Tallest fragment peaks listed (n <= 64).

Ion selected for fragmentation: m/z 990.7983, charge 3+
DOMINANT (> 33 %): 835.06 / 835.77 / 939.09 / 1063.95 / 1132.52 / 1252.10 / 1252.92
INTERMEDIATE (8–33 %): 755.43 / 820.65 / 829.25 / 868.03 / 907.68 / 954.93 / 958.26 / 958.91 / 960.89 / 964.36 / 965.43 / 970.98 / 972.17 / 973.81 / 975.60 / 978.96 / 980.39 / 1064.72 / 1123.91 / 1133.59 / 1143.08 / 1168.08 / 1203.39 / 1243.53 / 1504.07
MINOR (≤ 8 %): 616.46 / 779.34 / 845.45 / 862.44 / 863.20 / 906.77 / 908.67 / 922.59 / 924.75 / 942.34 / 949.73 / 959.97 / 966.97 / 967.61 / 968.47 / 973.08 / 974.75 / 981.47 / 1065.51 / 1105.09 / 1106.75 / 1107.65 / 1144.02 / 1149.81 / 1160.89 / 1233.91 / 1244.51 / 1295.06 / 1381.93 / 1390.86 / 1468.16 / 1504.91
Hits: {"[Gln->pyro-Glu]-QEEVPAAHGQESSGLSSGLESSGFESKPR": "90%"}
Mods: cyclisation to pyroglutamate on the N-terminus
Formula: C124H192N36O49
Monoisotopic mass: 2969.3639 Da
Mass error: +3.1 ppm
Matched intensity: 38%
Observed mass: 2969.373 Da
Stretches of unproven order: Q1-V4, G9-E11, S12-G14, S16-L19, E20-S21, G23-F24, E25-R29
Fragment ions:
ion	m/z
y25³⁺	835.06
y22²⁺	1132.52
y21²⁺	1063.95
b18²⁺ or y26³⁺	868.03
y10	1123.91
y22³⁺	755.43
b15	1504.07
y7	820.65
y8	907.68
y24²⁺	1203.39
b20-H2O²⁺	980.39
y5	616.46
y10-NH3	1106.75
b19²⁺	924.75
y18²⁺	906.77
b8	845.45
b15 M+1	1504.91
b14	1390.86
y8 M+1	908.67

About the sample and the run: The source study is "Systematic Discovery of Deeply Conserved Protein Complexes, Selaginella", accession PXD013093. Material from Selaginella moellendorffii was analysed. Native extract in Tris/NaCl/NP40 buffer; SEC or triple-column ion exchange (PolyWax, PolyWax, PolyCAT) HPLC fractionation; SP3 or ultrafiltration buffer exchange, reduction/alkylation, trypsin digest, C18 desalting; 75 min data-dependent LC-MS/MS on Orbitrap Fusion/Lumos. Conditions of this sample: run type: fraction series; material: green tissue; extract: native protein extract, size exclusion chromatography; fraction: SEC fraction 05. Enzyme used for proteolysis: trypsin. The instrument in this experiment was Orbitrap Fusion Lumos. Fragment tolerance: 0.5 m/z.